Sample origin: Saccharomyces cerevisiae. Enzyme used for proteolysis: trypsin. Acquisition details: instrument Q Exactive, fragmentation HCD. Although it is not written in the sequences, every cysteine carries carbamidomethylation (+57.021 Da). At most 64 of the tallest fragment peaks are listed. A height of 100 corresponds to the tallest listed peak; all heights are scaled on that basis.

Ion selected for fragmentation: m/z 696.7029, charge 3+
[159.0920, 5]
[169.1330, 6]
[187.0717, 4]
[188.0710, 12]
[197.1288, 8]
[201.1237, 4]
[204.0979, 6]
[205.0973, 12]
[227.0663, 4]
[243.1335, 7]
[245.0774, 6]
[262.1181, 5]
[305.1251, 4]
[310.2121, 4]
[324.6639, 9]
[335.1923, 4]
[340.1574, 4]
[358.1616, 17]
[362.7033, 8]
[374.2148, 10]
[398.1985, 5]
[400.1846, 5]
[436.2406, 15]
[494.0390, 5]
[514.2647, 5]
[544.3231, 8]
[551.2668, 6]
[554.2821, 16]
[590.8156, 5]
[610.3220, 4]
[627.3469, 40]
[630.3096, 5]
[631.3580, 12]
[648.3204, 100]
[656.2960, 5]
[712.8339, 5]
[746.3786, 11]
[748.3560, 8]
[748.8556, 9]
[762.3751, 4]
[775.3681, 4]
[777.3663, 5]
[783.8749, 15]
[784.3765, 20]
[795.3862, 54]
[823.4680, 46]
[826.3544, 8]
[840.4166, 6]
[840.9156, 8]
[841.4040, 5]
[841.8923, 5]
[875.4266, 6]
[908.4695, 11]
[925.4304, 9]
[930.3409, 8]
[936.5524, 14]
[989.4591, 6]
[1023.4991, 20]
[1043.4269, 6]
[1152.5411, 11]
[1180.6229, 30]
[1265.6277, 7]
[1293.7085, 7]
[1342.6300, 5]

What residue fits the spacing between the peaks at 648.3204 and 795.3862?
Subtraction gives 147.0658, which matches the residue mass of phenylalanine (F) (147.0684).

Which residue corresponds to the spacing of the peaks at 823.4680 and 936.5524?
Observed 113.0844, residue mass 113.0841, matched to leucine or isoleucine (L/I).

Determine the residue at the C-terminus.
Lysine, written K.

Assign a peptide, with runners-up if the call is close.
1. KVGNDIPVLEDLFPDTSTK (0.99)

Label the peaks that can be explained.
int. PV-CO: 169.1330
int. PV: 197.1288
int. ED-H2O: 227.0663
int. LE: 243.1335
int. ED: 245.0774
int. IPV: 310.2121
y6^2: 324.6639
y3: 335.1923
int. LED: 358.1616
b7^2: 362.7033
y7^2: 398.1985
int. GNDI: 400.1846
y4: 436.2406
b5: 514.2647
y5: 551.2668
int. PVLED: 554.2821
b11^2: 590.8156
b6-NH3: 610.3220
b6: 627.3469
y6-H2O: 630.3096
y6: 648.3204
y7: 795.3862
b8: 823.4680
y8: 908.4695
b9: 936.5524
y9: 1023.4991
y10: 1152.5411
b11: 1180.6229
y11: 1265.6277
b12: 1293.7085

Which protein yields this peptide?
5'-3' exoribonuclease 1 (XRN1, P22147), residues 1067 to 1085.

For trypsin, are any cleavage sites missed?
Total missed: 1 (after K1).

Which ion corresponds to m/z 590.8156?
The ion observed at m/z 590.8156 is b11^2. It represents the first 11 residues (KVGNDIPVLED), charge 2+.

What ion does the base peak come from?
The annotation at m/z 648.3204 is y6, which stands for the last 6 residues (PDTSTK), charge 1+.